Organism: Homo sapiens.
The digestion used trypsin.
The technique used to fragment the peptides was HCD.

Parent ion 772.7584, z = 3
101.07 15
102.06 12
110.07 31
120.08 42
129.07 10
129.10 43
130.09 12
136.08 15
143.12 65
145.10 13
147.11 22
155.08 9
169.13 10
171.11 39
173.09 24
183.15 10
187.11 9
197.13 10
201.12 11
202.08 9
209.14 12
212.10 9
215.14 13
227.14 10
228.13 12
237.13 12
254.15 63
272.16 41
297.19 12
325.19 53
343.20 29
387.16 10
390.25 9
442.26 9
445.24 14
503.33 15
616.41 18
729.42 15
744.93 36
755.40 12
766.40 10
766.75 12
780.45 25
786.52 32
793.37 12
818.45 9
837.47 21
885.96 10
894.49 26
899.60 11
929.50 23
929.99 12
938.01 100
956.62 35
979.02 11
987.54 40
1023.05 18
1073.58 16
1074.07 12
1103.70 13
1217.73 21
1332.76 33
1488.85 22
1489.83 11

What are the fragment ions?
mz,ion
147.11,y1 +K
390.25,y3 +RS
503.33,y4 +L
616.41,y5 +L
786.52,y7 +GL
899.60,y8 +L
956.62,y9 +G
1103.70,y10 +F
1217.73,y11 +N
1332.76,y12 +D
1488.85,y14 +GV
744.93,y14^2+
780.45,y15^2+ +A
837.47,y16^2+ +N
894.49,y17^2+ +N
938.01,y18^2+ +S
987.54,y19^2+ +V
1023.05,y20^2+ +A
1073.58,y21^2+ +T
171.11,b2 +GL
272.16,b3 +T
343.20,b4 +A
442.26,b5 +V
129.10,y1-18
130.09,y1-17
929.50,y18-17^2+
979.02,y19-17^2+
254.15,b3-18
325.19,b4-18
143.12,a2
766.75,prec-18^3+
101.07,internal-AG-28
129.07,internal-AG
145.10,internal-TA-28
155.08,internal-TA-18
173.09,internal-TA
187.11,internal-VS
197.13,internal-LT-18
202.08,internal-SN
215.14,internal-LT
228.13,internal-AGV
387.16,internal-SNNA
120.08,imm. F

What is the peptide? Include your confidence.
  GLTAVSNNAGVDNFGLGLLLRSK 0.99